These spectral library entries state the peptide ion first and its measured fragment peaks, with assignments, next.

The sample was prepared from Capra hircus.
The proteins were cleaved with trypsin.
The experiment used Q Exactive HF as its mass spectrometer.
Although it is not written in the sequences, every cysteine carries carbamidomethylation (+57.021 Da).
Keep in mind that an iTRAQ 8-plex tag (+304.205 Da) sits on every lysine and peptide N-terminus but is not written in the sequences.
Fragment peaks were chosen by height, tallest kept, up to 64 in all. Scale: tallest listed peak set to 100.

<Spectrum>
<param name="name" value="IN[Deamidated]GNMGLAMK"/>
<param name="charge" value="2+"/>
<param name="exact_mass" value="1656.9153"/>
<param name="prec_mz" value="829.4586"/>
<ms2>
<peak mass="104.0529" height="17" assignment="imm M"/>
<peak mass="110.0717" height="33"/>
<peak mass="129.1024" height="17"/>
<peak mass="130.0859" height="8"/>
<peak mass="139.0866" height="25"/>
<peak mass="141.0917" height="54"/>
<peak mass="143.1070" height="27"/>
<peak mass="145.1004" height="57"/>
<peak mass="147.1091" height="70"/>
<peak mass="149.1167" height="22"/>
<peak mass="157.0963" height="15"/>
<peak mass="159.1036" height="30"/>
<peak mass="163.1108" height="29"/>
<peak mass="171.2445" height="15"/>
<peak mass="171.2606" height="12"/>
<peak mass="175.1184" height="12"/>
<peak mass="180.8569" height="10"/>
<peak mass="188.1105" height="12"/>
<peak mass="191.1064" height="17"/>
<peak mass="201.1819" height="94"/>
<peak mass="203.1836" height="100"/>
<peak mass="205.1910" height="52"/>
<peak mass="215.1230" height="12"/>
<peak mass="219.1920" height="63"/>
<peak mass="221.1707" height="8"/>
<peak mass="221.1930" height="52"/>
<peak mass="223.2002" height="20"/>
<peak mass="227.4158" height="17"/>
<peak mass="251.1017" height="11"/>
<peak mass="258.4579" height="9"/>
<peak mass="304.2244" height="28"/>
<peak mass="305.2081" height="51" assignment="cleaved tag"/>
<peak mass="323.2172" height="17"/>
<peak mass="338.2882" height="9"/>
<peak mass="390.2971" height="29" assignment="a1"/>
<peak mass="404.2784" height="13"/>
<peak mass="418.2926" height="96" assignment="b1"/>
<peak mass="451.3130" height="83" assignment="y1"/>
<peak mass="533.3192" height="97" assignment="b2"/>
<peak mass="582.3532" height="39" assignment="y2"/>
<peak mass="653.3936" height="31" assignment="y3"/>
<peak mass="686.3564" height="13"/>
<peak mass="687.5918" height="10"/>
<peak mass="704.3784" height="21" assignment="b4"/>
<peak mass="714.4485" height="13"/>
<peak mass="892.4343" height="41" assignment="b6"/>
<peak mass="936.4373" height="10"/>
<peak mass="977.5504" height="10"/>
<peak mass="987.4850" height="10"/>
<peak mass="1005.5327" height="24" assignment="b7"/>
<peak mass="1076.5605" height="17" assignment="b8"/>
<peak mass="1125.5935" height="27" assignment="y8"/>
<peak mass="1240.6283" height="13" assignment="y9"/>
<peak mass="1353.7065" height="24"/>
<peak mass="1377.8962" height="10"/>
<peak mass="1551.9878" height="10"/>
</ms2>
</Spectrum>
Certainty: 99%

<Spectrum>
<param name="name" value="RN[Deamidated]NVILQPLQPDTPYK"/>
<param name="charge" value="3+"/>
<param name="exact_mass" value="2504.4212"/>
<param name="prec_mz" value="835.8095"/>
<ms2>
<peak mass="101.0709" height="55" assignment="imm Q"/>
<peak mass="110.0715" height="15"/>
<peak mass="131.1178" height="11"/>
<peak mass="141.0929" height="20"/>
<peak mass="145.1006" height="21"/>
<peak mass="147.1095" height="29"/>
<peak mass="163.1101" height="10"/>
<peak mass="183.1489" height="45" assignment="int(PL-CO)"/>
<peak mass="201.1823" height="34"/>
<peak mass="203.1840" height="32"/>
<peak mass="205.1918" height="18"/>
<peak mass="209.0915" height="13"/>
<peak mass="211.1453" height="27" assignment="int(PL)"/>
<peak mass="213.0881" height="31" assignment="int(PD)"/>
<peak mass="219.1921" height="30"/>
<peak mass="221.1951" height="26"/>
<peak mass="227.4160" height="16"/>
<peak mass="228.1710" height="18"/>
<peak mass="233.1295" height="16"/>
<peak mass="242.1490" height="14" assignment="int(LQ)"/>
<peak mass="288.6720" height="16" assignment="b2(2+)"/>
<peak mass="305.2081" height="19"/>
<peak mass="314.1349" height="15" assignment="int(PDT)"/>
<peak mass="323.2205" height="10"/>
<peak mass="339.2026" height="32" assignment="int(LQP)"/>
<peak mass="345.6921" height="19" assignment="b3(2+)"/>
<peak mass="356.2187" height="19" assignment="y3(2+)"/>
<peak mass="381.2306" height="63"/>
<peak mass="393.2574" height="10"/>
<peak mass="395.2266" height="65" assignment="b4(2+)"/>
<peak mass="404.2774" height="21"/>
<peak mass="437.7724" height="30"/>
<peak mass="438.2799" height="9"/>
<peak mass="451.3184" height="54" assignment="y1"/>
<peak mass="451.7699" height="100" assignment="b5(2+)"/>
<peak mass="508.3127" height="74" assignment="b6(2+)"/>
<peak mass="516.8237" height="33"/>
<peak mass="558.3455" height="25"/>
<peak mass="567.8015" height="10" assignment="y7-H2O(2+)"/>
<peak mass="572.3436" height="89" assignment="b7(2+)"/>
<peak mass="576.3397" height="10" assignment="b2"/>
<peak mass="614.3799" height="24" assignment="y2"/>
<peak mass="690.3732" height="14" assignment="b3"/>
<peak mass="711.4294" height="66" assignment="y3"/>
<peak mass="761.4584" height="24" assignment="a4"/>
<peak mass="772.4359" height="38" assignment="b4-NH3"/>
<peak mass="789.4535" height="41" assignment="b4"/>
<peak mass="790.4464" height="9"/>
<peak mass="808.4747" height="13"/>
<peak mass="812.4771" height="32" assignment="y4"/>
<peak mass="874.5351" height="24" assignment="a5"/>
<peak mass="885.5029" height="16" assignment="b5-NH3"/>
<peak mass="886.5225" height="12"/>
<peak mass="902.5359" height="52" assignment="b5"/>
<peak mass="987.6252" height="38" assignment="a6"/>
<peak mass="1015.6254" height="49" assignment="b6"/>
<peak mass="1024.5590" height="49" assignment="y6"/>
<peak mass="1032.6218" height="15"/>
<peak mass="1115.6677" height="46"/>
<peak mass="1116.6890" height="19"/>
<peak mass="1143.6741" height="64" assignment="b7"/>
<peak mass="1325.8181" height="21"/>
<peak mass="1454.9219" height="14"/>
<peak mass="1482.8633" height="9"/>
</ms2>
</Spectrum>
Certainty: 98%